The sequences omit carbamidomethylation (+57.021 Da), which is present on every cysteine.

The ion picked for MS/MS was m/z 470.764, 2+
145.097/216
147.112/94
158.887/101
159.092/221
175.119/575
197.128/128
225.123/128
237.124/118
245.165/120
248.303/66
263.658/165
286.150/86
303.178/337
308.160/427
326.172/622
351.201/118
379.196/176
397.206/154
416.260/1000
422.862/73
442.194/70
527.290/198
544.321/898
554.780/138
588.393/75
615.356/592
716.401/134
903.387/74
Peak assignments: 175.119 [y1+], 303.178 [y2+], 416.260 [y3+], 544.321 [y4+], 615.356 [y5+], 716.401 [y6+], 225.123 [b2+], 326.172 [b3+], 397.206 [b4+], 286.150 [y2-NH3+], 527.290 [y4-NH3+], 308.160 [b3-H2O+], 379.196 [b4-H2O+], 197.128 [a2+]
Top candidate: (-17.03)-QLTAQLQR 99%
Formula: C40H69N13O13
Theoretical neutral mass: 939.5138 Da
Bond coverage: 6 of 7
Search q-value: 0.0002
Taxon: Caenorhabditis elegans
Measured neutral mass: 939.513 Da
Residues whose order the peaks leave open: Q1-L2

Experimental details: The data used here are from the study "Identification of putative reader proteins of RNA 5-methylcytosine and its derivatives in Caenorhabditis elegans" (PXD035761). Sample origin: Caenorhabditis elegans. Protease: trypsin. What were the spectra measured on? Q Exactive. These are deconvoluted peaks, so an ion of higher charge, the precursor included, can appear at its 1+ m/z.